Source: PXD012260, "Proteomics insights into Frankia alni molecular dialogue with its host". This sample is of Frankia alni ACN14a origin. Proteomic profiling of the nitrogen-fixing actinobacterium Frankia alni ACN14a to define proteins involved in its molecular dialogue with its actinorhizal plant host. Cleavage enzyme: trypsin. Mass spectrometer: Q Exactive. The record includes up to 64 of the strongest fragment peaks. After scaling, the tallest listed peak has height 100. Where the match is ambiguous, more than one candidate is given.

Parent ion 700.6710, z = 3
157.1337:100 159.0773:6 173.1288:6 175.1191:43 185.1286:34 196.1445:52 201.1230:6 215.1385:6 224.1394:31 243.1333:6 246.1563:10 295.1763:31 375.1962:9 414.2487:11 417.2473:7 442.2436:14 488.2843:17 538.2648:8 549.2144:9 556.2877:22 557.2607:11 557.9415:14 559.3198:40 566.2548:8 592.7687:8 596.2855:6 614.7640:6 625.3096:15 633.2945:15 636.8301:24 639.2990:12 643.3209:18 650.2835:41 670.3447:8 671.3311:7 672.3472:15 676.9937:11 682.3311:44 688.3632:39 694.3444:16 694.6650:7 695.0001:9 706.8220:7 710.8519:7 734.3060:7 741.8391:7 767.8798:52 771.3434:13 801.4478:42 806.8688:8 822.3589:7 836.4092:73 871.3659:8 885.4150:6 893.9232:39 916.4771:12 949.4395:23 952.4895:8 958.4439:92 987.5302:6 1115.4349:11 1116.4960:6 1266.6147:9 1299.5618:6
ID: AIEDHFDREADIEAALER (prob. 99%)
Precursor error: -0.4 ppm; Bond coverage: 14 of 17; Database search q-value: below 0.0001; Protein match: UTP--glucose-1-phosphate uridylyltransferase (galU, Q0RC10); Protein positions: 62-79; Taxon: Frankia alni; Order not shown by the fragments: R8-A10, L16-E17
Interpreted peaks: 157.1337 (a2), 175.1191 (y1), 185.1286 (b2), 215.1385 (int(IE-CO)), 243.1333 (int(IE)), 417.2473 (y3), 488.2843 (y4), 538.2648 (a5), 559.3198 (y5), 566.2548 (b5), 592.7687 (b10++), 596.2855 (y15+++), 636.8301 (y11++), 639.2990 (y16+++), 650.2835 (b11++), 671.3311 (y6-NH3), 676.9937 (y17+++), 688.3632 (y6), 694.3444 (y12++), 694.6650 (precursor-H2O+++), 695.0001 (precursor-NH3+++), 706.8220 (b12++), 767.8798 (y13++), 771.3434 (b13++), 801.4478 (y7), 806.8688 (b14++), 836.4092 (y14++), 885.4150 (y15-NH3++), 893.9232 (y15++), 916.4771 (y8), 949.4395 (y16-H2O++), 958.4439 (y16++), 1299.5618 (b11)